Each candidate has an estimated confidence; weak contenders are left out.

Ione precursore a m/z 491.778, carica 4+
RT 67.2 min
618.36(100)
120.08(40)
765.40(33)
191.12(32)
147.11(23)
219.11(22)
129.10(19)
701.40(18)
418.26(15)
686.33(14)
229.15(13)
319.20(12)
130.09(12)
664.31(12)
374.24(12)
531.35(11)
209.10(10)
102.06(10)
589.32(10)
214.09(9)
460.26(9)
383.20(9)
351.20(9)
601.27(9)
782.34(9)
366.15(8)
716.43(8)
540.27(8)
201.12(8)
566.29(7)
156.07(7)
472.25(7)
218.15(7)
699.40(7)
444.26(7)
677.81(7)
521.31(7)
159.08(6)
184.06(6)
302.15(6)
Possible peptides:
1. AHVDKPSDVLSVGQIVTAK, 90%
Mods: none
Bonds covered: 7 of 18
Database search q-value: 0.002
Protein match: 30S ribosomal protein S1 (rpsA, A0ABX6J2U0)
Position in protein: 312-330
Protein's organism: Blautia producta
Precursor neutral mass: 1963.083 Da
Stretches of unproven order: A1-H2, V3-V12, G13-Q14
Peak labels: 129.10 y1-H2O; 130.09 y1-NH3; 147.11 y1; 201.12 y2-NH3; 209.10 b2; 218.15 y2; 319.20 y3; 418.26 y4; 531.35 y5; 566.29 b11-H2O 2+; 699.40 y7-NH3; 716.43 y7; 765.40 b15-NH3 2+

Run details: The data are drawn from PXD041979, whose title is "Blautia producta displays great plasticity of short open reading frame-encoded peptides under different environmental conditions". Sample: Blautia producta ATCC 27340 = DSM 2950. Experimental condition: strain: DSM 2950; genome: CP039126; material: cells; time: exponential phase; medium: YCFA; extract: low-molecular-weight fraction, basic depletion (ACN/TEAB). Digest: trypsin. Which fragmentation method? HCD.